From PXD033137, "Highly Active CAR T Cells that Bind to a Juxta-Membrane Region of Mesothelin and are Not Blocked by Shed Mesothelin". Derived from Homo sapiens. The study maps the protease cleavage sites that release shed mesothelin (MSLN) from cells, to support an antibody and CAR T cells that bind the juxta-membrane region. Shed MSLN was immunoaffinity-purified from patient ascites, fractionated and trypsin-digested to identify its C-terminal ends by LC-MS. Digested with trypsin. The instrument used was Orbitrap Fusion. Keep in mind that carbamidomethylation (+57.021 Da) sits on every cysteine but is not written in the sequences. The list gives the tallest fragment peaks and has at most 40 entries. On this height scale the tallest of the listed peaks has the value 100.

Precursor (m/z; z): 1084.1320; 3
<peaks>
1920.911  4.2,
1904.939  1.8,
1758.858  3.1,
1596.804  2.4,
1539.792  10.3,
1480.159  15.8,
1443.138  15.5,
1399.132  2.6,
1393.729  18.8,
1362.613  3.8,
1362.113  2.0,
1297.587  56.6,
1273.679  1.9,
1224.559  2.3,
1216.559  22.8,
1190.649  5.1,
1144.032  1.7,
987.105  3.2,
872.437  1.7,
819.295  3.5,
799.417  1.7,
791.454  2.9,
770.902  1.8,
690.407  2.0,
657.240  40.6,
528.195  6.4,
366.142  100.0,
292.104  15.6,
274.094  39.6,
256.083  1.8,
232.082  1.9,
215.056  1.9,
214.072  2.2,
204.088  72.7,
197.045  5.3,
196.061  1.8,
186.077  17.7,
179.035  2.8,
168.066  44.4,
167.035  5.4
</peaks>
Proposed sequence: WN(+2059.73)VTSLETLK
Confidence: 90%
Mods: an N-glycan of composition HexNAc4Hex5Fuc1NeuAc1 on N2
Theoretical neutral mass: 3249.3692 Da
Mass error: +1.5 ppm
Intensity explained: 70%
Protein match: Mesothelin (MSLN, Q13421)
Residues: 387-396
Ion assignments:
oxonium HexNAc-2H2O: 168.066
oxonium HexNAc-H2O: 186.077
oxonium HexNAc: 204.088
oxonium NeuAc-H2O: 274.094
oxonium NeuAc: 292.104
oxonium HexHexNAc: 366.142
oxonium Hex2HexNAc: 528.195
oxonium HexHexNAcNeuAc: 657.240
y(6): 690.407
y(7): 791.454
Y0: 1190.649
Y1: 1393.729
Y1+Fuc: 1539.792
Y2: 1596.804
Y3: 1758.858
Y4: 1920.911